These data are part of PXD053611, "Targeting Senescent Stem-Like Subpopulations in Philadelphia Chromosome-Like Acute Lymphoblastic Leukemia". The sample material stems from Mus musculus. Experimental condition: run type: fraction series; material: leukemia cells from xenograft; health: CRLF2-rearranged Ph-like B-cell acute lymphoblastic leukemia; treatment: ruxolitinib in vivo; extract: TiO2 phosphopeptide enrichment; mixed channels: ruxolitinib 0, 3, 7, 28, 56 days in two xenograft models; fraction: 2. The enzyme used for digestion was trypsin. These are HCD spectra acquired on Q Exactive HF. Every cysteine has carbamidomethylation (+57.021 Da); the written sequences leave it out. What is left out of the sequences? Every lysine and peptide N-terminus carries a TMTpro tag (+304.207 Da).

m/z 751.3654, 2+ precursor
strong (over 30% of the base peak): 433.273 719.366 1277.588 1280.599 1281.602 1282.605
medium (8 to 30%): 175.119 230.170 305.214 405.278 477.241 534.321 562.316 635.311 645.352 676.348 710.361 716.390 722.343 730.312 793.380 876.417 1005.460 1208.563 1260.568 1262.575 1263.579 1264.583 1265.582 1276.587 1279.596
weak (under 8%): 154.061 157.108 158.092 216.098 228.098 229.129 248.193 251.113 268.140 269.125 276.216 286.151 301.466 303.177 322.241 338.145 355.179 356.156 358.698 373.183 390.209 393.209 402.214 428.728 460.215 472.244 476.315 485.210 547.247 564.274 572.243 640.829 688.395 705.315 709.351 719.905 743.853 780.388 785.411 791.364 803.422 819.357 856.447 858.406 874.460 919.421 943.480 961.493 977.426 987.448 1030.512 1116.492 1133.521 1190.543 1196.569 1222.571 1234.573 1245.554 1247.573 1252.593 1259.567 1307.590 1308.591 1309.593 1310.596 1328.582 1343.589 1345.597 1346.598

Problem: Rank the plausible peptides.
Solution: QEM(+15.99)ASASSSQR
Match confidence: 0.99

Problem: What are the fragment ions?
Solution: 157.108 -> y1-H2O, 158.092 -> y1-NH3, 175.119 -> y1, 286.151 -> y2-NH3, 303.177 -> y2, 305.214 -> cleaved tag, 373.183 -> y3-NH3, 390.209 -> y3, 405.278 -> a1, 433.273 -> b1, 460.215 -> y4-NH3, 477.241 -> y4, 534.321 -> a2, 547.247 -> y5-NH3, 562.316 -> b2, 564.274 -> y5, 635.311 -> y6, 645.352 -> b3-CH4SO, 705.315 -> y7-NH3, 709.351 -> b3, 716.390 -> b4-CH4SO, 719.366 -> prec-CH4SO 2+, 722.343 -> y7, 780.388 -> b4, 793.380 -> y8, 803.422 -> b5-CH4SO, 874.460 -> b6-CH4SO, 876.417 -> y9-CH4SO, 961.493 -> b7-CH4SO, 1005.460 -> y10-CH4SO, 1309.593 -> b10-H2O, 1310.596 -> b10-NH3

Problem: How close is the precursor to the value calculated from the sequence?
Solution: The expected m/z is 751.3654, making the error 0.0 ppm.

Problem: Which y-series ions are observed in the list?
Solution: y1, y2, y3, y4, y5, y6, y7 and y8.